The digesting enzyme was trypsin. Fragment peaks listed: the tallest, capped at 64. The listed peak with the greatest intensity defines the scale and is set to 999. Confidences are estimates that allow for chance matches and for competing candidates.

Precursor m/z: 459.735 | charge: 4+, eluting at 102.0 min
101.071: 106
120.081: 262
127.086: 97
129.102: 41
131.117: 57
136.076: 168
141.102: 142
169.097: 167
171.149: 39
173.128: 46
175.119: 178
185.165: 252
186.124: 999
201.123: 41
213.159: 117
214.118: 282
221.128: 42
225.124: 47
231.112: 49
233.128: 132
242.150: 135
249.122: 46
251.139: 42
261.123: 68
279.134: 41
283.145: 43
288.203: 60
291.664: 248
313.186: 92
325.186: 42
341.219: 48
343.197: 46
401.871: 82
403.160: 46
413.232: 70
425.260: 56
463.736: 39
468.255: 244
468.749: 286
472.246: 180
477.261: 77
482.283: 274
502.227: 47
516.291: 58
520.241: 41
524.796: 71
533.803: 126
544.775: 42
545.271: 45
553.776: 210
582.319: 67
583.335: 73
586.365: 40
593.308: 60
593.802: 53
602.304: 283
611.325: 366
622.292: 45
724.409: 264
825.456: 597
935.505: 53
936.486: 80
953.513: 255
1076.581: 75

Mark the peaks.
[(175.119, "y1+ +R"), (582.319, "y4+ +HNR"), (291.664, "y4++"), (472.246, "y7++ +FVD"), (553.776, "y8++ +Y"), (602.304, "y9++ +P"), (401.871, "y9+++"), (249.122, "b2+ +FT"), (520.241, "b5+ +VDG"), (463.736, "y7-NH3++"), (544.775, "y8-H2O++"), (231.112, "b2-H2O+"), (502.227, "b5-H2O+"), (221.128, "a2+"), (120.081, "imm F"), (136.076, "imm Y")]

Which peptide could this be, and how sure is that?
1. FTVDGIPYFVDHNRR, 99%